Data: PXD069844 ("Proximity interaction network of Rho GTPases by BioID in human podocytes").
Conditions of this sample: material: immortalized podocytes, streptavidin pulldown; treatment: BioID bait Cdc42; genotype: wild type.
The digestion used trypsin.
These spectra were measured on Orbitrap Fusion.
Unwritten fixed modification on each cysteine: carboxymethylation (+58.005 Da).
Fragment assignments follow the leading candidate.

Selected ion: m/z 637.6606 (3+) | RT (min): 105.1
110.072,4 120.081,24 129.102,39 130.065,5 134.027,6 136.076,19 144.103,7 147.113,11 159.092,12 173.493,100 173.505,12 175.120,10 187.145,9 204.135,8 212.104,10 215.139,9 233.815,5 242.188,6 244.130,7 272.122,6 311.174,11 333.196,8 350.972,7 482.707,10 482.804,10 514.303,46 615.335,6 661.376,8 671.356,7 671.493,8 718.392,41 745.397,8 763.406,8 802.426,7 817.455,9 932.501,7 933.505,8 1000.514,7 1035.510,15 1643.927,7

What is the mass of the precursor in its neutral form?
Neutral mass: 1909.960 Da; formula: (m/z − 1.00728) × 3.

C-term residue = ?
K (lysine).

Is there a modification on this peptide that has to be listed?
No reportable modification.

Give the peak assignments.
{"y_1 +K": 147.113, "y_2 +G": 204.135, "y_5 +PNV": 514.303, "y_6 +F": 661.376, "y_7 +G": 718.392, "y_8 +V": 817.455, "y_10 +GC": 1035.510, "b_7": 763.406, "b_9 +IG": 933.505, "y_1-H2O": 129.102, "b_7-H2O": 745.397, "int(PNV)": 311.174, "imm(F)": 120.081, "imm(Y)": 136.076}

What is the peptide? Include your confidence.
{"YKDGVVTIGCVGFPNVGK": 0.99}